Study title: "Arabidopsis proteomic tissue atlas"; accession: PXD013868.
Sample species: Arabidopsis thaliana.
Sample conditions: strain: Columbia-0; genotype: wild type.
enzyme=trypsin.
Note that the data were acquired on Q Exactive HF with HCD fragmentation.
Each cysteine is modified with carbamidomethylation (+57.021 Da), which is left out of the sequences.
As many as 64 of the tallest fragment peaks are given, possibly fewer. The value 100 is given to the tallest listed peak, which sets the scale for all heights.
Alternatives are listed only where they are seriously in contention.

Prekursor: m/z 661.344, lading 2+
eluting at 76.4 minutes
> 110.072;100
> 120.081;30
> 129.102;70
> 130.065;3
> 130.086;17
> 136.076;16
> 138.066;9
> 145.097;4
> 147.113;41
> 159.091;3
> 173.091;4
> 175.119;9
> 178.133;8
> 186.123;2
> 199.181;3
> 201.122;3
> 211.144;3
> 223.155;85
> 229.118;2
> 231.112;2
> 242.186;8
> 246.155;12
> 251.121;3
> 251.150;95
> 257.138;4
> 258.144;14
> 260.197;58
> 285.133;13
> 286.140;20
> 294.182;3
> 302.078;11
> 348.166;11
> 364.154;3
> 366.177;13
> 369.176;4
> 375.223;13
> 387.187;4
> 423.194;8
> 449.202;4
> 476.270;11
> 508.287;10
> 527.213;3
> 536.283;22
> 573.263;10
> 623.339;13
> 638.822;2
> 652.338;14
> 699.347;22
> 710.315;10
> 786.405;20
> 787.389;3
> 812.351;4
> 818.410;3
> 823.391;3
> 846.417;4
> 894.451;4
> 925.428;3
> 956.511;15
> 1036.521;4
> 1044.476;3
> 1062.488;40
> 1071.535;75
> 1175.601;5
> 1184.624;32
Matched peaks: 110.072 = Imm-H, 251.150 = b2, 223.155 = a2, 1071.535 = y9, 129.102 = y1-H2O, 260.197 = y2, 147.113 = y1, 1062.488 = b9, 1184.624 = y10, 120.081 = Imm-F, 699.347 = b6, 536.283 = b5, 786.405 = y6, 286.140 = int LDG, 130.086 = y1-NH3, 136.076 = Imm-Y, 956.511 = y8, 652.338 = precursor-H2O²⁺, 366.177 = b3, 623.339 = y5, 375.223 = y3, 348.166 = b3-H2O, 476.270 = y4, 508.287 = a5, 423.194 = b4, 242.186 = y2-H2O, 846.417 = b7, 449.202 = int DGLY, 201.122 = int LD-CO, 527.213 = int YFTD, 1044.476 = b9-H2O, 229.118 = int LD
Likeliest peptide: HLDGLYFTDLK
Conf.: tentative, 50%
Not ruled out: HLDGIYFTDLK, tentative, 50%
Leucine and isoleucine cannot be told apart here.
Observed mass: 1320.673 Da